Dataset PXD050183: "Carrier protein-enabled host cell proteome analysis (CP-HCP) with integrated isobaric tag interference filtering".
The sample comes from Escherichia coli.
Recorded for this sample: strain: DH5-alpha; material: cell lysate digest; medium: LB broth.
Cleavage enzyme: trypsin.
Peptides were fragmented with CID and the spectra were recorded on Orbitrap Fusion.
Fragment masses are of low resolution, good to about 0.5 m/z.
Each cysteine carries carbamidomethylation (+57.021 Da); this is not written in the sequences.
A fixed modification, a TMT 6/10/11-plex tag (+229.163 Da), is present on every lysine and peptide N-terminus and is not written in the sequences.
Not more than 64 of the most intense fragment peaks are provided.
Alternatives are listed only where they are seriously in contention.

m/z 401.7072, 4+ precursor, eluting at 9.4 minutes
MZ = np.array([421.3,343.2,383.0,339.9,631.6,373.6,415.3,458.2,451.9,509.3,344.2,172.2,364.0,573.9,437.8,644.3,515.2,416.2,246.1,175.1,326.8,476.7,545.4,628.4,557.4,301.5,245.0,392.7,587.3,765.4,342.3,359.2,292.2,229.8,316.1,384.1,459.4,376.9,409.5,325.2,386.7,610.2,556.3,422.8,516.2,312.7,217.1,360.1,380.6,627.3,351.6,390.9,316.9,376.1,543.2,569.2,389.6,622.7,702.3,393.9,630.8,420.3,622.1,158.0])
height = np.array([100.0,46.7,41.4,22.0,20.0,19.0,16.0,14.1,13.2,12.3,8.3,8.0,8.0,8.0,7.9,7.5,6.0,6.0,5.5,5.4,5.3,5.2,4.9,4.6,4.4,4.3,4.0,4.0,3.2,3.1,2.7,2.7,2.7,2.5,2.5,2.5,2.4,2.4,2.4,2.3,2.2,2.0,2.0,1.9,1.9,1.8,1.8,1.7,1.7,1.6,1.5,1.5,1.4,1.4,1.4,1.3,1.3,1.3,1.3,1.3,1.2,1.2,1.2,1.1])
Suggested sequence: EGVHLHDEDPAR
Est. probability: 0.99
Mods: only the fixed ones
Error: +2.7 ppm
Matched intensity: 70%
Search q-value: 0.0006
From protein: Mannosyl-3-phosphoglycerate phosphatase (yedP, Q8XB99)
Residues the ladder does not order: G2-V3
Peak assignments: 172.2 (y3++), 175.1 (y1), 246.1 (y2), 325.2 (y3-H2O), 339.9 (b7+++), 343.2 (y3), 359.2 (b1), 364.0 (y9+++), 383.0 (b8+++ or b5++), 421.3 (b9+++), 451.9 (b6++), 458.2 (y4), 476.7 (y8++), 509.3 (b7++), 515.2 (b3), 516.2 (b3 isotope), 545.4 (y9++), 573.9 (b8++), 587.3 (y5), 631.6 (b9++), 702.3 (y6), 765.4 (b5)